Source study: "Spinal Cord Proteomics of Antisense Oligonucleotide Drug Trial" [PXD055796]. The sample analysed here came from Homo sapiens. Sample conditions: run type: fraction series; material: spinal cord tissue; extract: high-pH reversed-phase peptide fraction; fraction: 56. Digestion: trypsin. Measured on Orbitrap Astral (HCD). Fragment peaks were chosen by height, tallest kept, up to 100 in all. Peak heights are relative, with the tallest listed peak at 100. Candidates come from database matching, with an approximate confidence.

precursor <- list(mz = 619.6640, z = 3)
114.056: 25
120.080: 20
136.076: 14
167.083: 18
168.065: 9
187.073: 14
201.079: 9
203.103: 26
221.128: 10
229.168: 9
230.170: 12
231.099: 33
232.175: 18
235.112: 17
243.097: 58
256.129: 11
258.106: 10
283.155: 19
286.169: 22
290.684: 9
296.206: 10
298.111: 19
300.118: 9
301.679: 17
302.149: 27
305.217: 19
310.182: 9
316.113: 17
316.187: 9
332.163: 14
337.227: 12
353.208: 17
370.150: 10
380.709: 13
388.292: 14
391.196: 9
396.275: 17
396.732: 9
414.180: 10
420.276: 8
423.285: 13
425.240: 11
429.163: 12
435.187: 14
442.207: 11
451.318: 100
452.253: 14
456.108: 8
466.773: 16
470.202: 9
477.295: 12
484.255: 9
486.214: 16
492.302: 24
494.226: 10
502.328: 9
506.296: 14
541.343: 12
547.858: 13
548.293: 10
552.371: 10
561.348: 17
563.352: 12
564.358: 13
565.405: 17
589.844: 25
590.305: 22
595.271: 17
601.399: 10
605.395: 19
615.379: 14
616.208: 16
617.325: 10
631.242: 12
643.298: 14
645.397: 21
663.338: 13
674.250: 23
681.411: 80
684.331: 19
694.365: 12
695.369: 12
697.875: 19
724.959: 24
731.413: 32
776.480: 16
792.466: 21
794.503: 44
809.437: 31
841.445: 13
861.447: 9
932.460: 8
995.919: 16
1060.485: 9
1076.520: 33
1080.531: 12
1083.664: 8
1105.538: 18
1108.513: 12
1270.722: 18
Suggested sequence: (+42.01)-AEGEITTFTALTEK(+304.21)
Match confidence: 0.99
Modified residues: acetylation on the N-terminus and a TMTpro tag on K14
Chemical formula: C76[13C]7H134N16[15N]2O29
Calculated mass: 1855.9740 Da
Error: -2.0 ppm
Bonds covered: 9 of 13
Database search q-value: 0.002
Measured neutral mass: 1855.970 Da
Annotation: b1 = 114.056, Imm-F = 120.080, b2 = 243.097, y2(2+) = 290.684, b3 = 300.118, whole tag = 305.217, internal EGE = 316.113, internal ITT = 316.187, b4 = 429.163, y1 = 451.318, b6 = 643.298, y3 = 681.411, y4-H2O = 776.480, y4 = 794.503